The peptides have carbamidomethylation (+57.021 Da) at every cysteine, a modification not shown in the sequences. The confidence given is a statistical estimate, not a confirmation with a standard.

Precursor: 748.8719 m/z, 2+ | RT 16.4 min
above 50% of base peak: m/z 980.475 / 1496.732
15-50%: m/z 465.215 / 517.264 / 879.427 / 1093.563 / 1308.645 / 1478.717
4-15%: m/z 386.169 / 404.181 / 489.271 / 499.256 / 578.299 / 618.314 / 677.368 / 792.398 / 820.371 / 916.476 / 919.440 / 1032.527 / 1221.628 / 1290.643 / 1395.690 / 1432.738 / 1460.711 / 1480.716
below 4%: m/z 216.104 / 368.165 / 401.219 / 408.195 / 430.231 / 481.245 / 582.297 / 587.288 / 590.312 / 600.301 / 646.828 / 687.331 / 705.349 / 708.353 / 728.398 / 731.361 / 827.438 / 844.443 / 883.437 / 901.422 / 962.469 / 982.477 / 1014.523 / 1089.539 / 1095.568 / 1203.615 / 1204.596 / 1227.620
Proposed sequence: TSSQITSDVIGNM[+15.9949]K - 99%
Modified residues: oxidation on M13 | Intensity explained: 85% | Observed mass: 1495.729 Da
Peaks accounted for: 1496.732 is p | 980.475 is y9 | 879.427 is y8 | 1093.563 is y10 | 517.264 is b5 | 1308.645 is y12 | 465.215 is y4 | 578.299 is y5 | 792.398 is y7 | 1221.628 is y11 | 919.440 is b9 | 1290.643 is y12-H2O | 404.181 is b4 | 1032.527 is b10 | 1395.690 is y13 | 499.256 is b5-H2O | 618.314 is b6 | 916.476 is y9-CH4SO | 489.271 is a5 | 386.169 is b4-H2O | 677.368 is y6 | 820.371 is b8 | 600.301 is b6-H2O | 1203.615 is y11-H2O | 901.422 is b9-H2O | 687.331 is b7-H2O | 962.469 is y9-H2O | 1014.523 is b10-H2O | 705.349 is b7 | 1089.539 is b11 | 401.219 is y4-CH4SO | 408.195 is y3 | 430.231 is int(SQIT) | 1204.596 is y11-NH3 | 728.398 is y7-CH4SO

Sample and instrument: The specimen is from Phytophthora nicotianae. The sample: material: zoospore flagella membrane fraction; time: zoospore stage; medium: V8 liquid medium, then 2% water agar for 7 days, zoospores released in water; extract: membrane-enriched (Mem-PER), SDS-PAGE gel band in-gel tryptic digest. Proteins were proteolysed with trypsin. The measurements were made on timsTOF Pro.